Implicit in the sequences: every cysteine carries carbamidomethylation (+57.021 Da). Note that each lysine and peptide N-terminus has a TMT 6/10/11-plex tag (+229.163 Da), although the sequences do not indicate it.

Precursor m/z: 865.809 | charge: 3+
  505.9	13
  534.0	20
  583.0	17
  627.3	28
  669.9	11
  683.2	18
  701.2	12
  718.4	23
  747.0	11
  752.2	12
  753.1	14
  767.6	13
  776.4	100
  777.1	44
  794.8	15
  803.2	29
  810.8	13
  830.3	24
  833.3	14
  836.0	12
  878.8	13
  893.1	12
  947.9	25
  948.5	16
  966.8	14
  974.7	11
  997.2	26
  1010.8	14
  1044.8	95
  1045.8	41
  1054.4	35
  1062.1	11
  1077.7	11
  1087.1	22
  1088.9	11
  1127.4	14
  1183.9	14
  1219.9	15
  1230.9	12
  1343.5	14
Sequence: IVFENPDPSDGFVLIPDLK, carrying a sodium ion in place of a proton (+21.982 Da) at an undetermined site (about even, 40%) or anything else (about even, 60%)
Precursor neutral mass: 2594.405 Da
Peak identities: 718.4: b4 | 767.6: y12-H2O++ | 776.4: y12++ | 947.9: b15++ | 1044.8: b7 or b17-H2O++ | 1054.4: b17++ | 1077.7: y17++ | 1127.4: y18++ | 1230.9: y9

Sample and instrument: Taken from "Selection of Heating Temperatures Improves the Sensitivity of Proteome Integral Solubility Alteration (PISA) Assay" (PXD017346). The sample comes from Homo sapiens. Proteolysis: trypsin. Acquisition details: instrument Orbitrap Fusion, fragmentation CID. Fragments were measured at unit resolution, so match them within 0.5 m/z.